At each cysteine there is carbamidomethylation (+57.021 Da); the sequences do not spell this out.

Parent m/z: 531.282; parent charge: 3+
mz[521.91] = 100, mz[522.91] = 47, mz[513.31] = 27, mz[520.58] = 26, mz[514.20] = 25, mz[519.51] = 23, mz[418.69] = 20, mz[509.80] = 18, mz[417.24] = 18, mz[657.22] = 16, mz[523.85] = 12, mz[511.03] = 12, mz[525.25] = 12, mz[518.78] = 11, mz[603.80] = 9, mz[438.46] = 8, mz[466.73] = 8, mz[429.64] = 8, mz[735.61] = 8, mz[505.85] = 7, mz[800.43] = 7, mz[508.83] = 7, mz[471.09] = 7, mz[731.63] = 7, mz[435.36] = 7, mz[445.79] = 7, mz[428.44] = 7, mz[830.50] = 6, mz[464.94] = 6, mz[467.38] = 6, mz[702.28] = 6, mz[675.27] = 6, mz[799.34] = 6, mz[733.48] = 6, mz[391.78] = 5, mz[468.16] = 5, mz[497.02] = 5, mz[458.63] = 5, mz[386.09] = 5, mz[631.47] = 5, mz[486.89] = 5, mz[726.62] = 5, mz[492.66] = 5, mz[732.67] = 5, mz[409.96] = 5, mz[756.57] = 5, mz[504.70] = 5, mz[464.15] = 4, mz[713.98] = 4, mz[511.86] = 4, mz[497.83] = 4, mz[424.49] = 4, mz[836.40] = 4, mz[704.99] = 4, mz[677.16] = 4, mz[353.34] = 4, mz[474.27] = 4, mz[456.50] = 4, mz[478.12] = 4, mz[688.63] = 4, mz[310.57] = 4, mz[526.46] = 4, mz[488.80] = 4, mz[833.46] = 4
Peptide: KNDEGLVTN[+0.9840]TFKPK (confidence 75%)
Peak identities: 418.69 y7++, 519.51 y4, 525.25 y9++, 657.22 b6, 735.61 y6, 756.57 b7

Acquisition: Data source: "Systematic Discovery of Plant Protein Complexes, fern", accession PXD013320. Sample organism: Ceratopteris richardii. Sample details: run type: fraction series; material: frond extract; extract: native extract, size exclusion chromatography. Peptides were produced with trypsin as the protease. The instrument was Orbitrap Fusion. The fragment scans are low resolution (about ±0.5 m/z).